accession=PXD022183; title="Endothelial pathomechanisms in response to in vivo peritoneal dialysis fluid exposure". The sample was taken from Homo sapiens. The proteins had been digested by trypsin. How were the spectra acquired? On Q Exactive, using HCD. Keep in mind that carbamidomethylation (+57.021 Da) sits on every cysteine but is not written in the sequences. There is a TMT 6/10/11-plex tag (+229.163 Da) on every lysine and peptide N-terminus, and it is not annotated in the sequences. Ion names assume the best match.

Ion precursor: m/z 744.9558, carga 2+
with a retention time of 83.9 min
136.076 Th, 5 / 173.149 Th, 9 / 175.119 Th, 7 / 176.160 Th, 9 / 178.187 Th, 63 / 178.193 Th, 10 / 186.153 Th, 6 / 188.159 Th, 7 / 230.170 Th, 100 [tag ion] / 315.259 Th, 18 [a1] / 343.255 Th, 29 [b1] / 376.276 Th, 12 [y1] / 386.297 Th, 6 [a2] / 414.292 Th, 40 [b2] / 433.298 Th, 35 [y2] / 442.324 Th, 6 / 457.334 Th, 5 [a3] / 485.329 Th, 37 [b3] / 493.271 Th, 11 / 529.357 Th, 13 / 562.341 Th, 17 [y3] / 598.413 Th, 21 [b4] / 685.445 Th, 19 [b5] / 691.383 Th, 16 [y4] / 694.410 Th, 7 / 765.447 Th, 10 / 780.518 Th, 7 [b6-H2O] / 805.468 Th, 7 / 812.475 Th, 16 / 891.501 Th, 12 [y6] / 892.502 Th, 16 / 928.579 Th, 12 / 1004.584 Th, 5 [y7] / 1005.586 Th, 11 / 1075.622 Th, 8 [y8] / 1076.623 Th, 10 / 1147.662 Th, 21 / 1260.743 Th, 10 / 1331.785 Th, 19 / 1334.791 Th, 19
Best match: LAALSIEEGK
Certainty: very high
Other candidates: none close
Elemental formula: C61[13C]8H119N13[15N]2O20; Calculated monoisotopic mass: 1487.8965 Da; Precursor error: +0.4 ppm; Intensity explained: 56%; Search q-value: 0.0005; Measured neutral mass: 1487.897 Da; Order taken from the database: none